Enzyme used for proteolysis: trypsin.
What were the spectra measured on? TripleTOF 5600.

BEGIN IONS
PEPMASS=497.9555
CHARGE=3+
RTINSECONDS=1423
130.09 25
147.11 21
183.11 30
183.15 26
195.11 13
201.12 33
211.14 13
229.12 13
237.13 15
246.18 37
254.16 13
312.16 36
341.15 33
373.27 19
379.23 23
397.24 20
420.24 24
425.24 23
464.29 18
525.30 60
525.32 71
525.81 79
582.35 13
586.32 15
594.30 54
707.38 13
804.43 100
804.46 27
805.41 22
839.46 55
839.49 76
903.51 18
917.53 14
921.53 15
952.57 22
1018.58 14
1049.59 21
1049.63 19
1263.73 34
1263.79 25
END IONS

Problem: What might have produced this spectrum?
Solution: EVTLPLPRPQDVK
Confidence: near certain

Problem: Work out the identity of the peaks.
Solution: 130.09 -> y1-NH3, 147.11 -> y1, 201.12 -> a2, 229.12 -> b2, 246.18 -> y2, 312.16 -> b3-H2O, 341.15 -> internal PQD, 420.24 -> y7^2, 425.24 -> b4-H2O, 525.30 -> y9^2, 586.32 -> y5, 839.49 -> y7, 952.57 -> y8, 1049.63 -> y9, 1263.73 -> y11

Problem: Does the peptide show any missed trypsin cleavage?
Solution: Zero missed sites.

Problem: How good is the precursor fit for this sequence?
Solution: We calculate m/z 497.9558, so the error is -0.7 ppm.

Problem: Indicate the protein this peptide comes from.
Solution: Collagen alpha-1(XII) chain (Col12a1, Q60847), residues 1561 to 1573.

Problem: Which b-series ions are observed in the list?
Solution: b2.